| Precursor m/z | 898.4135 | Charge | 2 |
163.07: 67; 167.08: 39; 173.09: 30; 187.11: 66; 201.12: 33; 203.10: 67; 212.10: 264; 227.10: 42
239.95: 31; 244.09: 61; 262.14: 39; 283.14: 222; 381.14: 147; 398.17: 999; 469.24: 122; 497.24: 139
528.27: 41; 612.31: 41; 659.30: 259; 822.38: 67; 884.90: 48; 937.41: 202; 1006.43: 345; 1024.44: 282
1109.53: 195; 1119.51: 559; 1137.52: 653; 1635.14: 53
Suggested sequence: ISFSSYHDSIPNADVSG - very likely, 90%
PTMs: none
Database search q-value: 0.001
From protein: Multiple epidermal growth factor-like domains protein 9 (Megf9, Q8BH27)
Location: 558-574
Organism: Mus musculus
Measured neutral mass: 1794.812 Da
Order not shown by the fragments: I1-S2, F3-H7, P11-D14, S16-G17
Assigned peaks:
163.07 y2
187.11 int. VS
201.12 b2
212.10 int. PN
262.14 y3
283.14 int. PNA
398.17 int. PNAD
497.24 int. PNADV
659.30 y7
822.38 b7
937.41 b8
1006.43 b9-H2O
1024.44 b9
1109.53 a10
1119.51 b10-H2O
1137.52 b10

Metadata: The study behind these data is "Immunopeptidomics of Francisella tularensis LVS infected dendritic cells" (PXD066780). Proteolytic digestion was not part of the sample preparation. Analysis was carried out on Q Exactive.